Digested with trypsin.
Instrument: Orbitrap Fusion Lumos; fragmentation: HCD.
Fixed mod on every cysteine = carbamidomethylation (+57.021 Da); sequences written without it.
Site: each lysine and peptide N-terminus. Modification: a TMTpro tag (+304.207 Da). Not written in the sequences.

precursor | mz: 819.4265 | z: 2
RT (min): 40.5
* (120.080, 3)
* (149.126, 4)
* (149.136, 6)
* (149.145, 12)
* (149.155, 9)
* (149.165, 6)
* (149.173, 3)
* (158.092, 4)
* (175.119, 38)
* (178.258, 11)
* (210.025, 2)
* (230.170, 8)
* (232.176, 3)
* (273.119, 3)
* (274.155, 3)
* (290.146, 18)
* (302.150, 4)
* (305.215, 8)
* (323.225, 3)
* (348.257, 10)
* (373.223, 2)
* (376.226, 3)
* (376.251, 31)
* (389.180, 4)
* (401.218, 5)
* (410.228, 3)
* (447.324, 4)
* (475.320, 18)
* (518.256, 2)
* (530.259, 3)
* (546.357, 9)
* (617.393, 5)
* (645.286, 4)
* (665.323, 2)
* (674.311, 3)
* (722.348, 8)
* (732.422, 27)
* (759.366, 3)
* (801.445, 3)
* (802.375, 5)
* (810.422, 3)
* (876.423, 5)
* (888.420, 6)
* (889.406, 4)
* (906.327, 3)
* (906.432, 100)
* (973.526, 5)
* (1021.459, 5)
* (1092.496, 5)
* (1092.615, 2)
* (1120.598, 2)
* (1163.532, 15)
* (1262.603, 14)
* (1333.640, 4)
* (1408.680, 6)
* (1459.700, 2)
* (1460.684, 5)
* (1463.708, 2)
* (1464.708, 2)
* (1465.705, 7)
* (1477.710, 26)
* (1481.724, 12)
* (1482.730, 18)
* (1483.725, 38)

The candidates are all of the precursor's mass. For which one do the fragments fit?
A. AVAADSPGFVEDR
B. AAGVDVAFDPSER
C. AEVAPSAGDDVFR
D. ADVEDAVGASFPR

A, peptide AVAADSPGFVEDR. Matches among the b and y ions: 17 for A, 4 for B, 4 for C and 4 for D.

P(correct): 0.99
Ion assignments:
- y8, 906.432
- y1, 175.119
- b1, 376.251
- b5, 732.422
- b2, 475.320
- y2, 290.146
- y11, 1163.532
- y12, 1262.603
- a1, 348.257
- b3, 546.357
- y6, 722.348
- intact tag, 305.215
- y8-H2O, 888.420
- b8, 973.526
- b4, 617.393
- y9, 1021.459
- y10, 1092.496
- y7-NH3, 802.375
- internal-PGFV, 401.218
- internal-PGFVED, 645.286
- a2, 447.324
- y8-NH3, 889.406
- internal-PGF, 302.150
- internal-SPGF, 389.180
- y1-NH3, 158.092
- internal-PGFVE, 530.259
- precursor-H2O^2, 810.422
- y2-NH3, 273.119
- b6-H2O, 801.445
- imm(F), 120.080
- b9, 1120.598
- y4, 518.256
- y5, 665.323